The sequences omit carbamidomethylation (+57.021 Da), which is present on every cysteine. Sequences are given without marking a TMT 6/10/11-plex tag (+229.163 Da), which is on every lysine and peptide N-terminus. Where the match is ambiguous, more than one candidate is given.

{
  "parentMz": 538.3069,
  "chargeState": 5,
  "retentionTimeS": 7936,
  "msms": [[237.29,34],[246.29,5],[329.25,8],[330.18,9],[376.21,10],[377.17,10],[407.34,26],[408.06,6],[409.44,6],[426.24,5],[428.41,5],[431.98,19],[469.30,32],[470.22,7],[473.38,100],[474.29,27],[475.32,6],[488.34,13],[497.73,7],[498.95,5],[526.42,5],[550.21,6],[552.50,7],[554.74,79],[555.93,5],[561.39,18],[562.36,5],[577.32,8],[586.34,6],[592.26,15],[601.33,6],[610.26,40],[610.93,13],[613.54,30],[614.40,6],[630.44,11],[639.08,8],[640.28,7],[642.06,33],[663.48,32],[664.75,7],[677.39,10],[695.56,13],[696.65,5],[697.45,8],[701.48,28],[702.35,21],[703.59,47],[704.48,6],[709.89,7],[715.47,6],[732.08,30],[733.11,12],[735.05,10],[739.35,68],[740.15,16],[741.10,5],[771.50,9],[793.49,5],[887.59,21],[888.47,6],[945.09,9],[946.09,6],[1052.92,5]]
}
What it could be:
#1 ISMPGFKGEGPDVDVNLPK: 0.99
PTMs: only the fixed ones
Elemental formula: C113[13C]12H202N25[15N]3O34S
Share of listed intensity explained: 46%
Backbone bonds with an ion: 13 of 18
Protein: Neuroblast differentiation-associated protein AHNAK (AHNAK, Q09666)
Precursor neutral mass: 2686.498 Da
Peaks accounted for: 473.38 -> y2 | 703.59 -> b9++ | 610.26 -> b7++ | 237.29 -> y2++ | 642.06 -> y10++ | 732.08 -> b10++ | 613.54 -> y9++ | 474.29 -> y2 isotope | 887.59 -> b13++ | 431.98 -> b6++ | 561.39 -> b3 | 376.21 -> y1 | 735.05 -> y12++ | 677.39 -> y15+++ | 771.50 -> b11-H2O++ | 945.09 -> b14++ | 639.08 -> b8++ | 586.34 -> y3 | 715.47 -> b5 | 562.36 -> b3 isotope

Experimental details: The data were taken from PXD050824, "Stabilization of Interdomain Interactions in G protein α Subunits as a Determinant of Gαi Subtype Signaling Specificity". The sample analysed here came from Homo sapiens. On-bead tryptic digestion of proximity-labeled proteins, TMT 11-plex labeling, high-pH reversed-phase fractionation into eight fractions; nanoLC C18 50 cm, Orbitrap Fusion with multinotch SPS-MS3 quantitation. Protease for the digest: trypsin. Acquisition: CID on Orbitrap Fusion. Fragment tolerance: 0.5 m/z.